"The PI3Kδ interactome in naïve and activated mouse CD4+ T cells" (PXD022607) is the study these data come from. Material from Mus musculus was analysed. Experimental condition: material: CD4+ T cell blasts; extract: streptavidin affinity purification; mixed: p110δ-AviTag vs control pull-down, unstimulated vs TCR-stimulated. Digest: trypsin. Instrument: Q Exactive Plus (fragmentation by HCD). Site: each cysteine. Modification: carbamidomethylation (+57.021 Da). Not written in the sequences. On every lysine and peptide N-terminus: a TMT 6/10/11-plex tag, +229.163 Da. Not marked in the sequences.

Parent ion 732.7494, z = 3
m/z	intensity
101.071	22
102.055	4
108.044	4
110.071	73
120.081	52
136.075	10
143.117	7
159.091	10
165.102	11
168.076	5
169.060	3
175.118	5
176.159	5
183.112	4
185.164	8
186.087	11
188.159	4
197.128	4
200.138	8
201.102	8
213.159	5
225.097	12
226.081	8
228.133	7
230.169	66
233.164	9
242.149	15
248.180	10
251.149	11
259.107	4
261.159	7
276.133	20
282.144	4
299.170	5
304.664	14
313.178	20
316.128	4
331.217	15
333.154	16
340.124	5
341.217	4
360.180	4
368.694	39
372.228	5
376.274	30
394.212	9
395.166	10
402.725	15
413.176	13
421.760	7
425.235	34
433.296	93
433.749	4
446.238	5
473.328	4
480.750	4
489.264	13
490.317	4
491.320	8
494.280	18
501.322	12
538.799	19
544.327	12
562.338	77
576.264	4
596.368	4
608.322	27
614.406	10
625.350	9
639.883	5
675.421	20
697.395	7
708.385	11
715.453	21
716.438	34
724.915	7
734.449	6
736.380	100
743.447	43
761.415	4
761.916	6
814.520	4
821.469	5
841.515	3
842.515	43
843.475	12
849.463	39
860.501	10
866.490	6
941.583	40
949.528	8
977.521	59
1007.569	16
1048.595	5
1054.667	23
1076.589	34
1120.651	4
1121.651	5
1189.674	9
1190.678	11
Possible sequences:
1) TYNQLQVIFQGIEGK [99%]
Modified residues: only the fixed ones | Chemical formula: C95[13C]8H164N22[15N]2O28 | From protein: Splicing factor Cactin (Cactin, Q9CS00) | Taxon: Mus musculus | Measured neutral mass: 2195.226 Da
Explained peaks:
101.071 → imm(Q)
102.055 → imm(E)
120.081 → imm(F)
136.075 → imm(Y)
230.169 → whole tag
299.170 → internal-QGI
331.217 → b(1)
333.154 → internal-FQG
341.217 → internal-LQV
376.274 → y(1)
433.296 → y(2)
446.238 → internal-IFQG
494.280 → b(2)
544.327 → y(3)-H2O
562.338 → y(3)
608.322 → b(3)
675.421 → y(4)
708.385 → a(4)
736.380 → b(4)
821.469 → a(5)
843.475 → y(6)-NH3
849.463 → b(5)
860.501 → y(6)
949.528 → a(6)
977.521 → b(6)
1007.569 → y(7)
1048.595 → a(7)
1076.589 → b(7)
1120.651 → y(8)
1121.651 → y(8) isotope
1189.674 → b(8)
1190.678 → b(8) isotope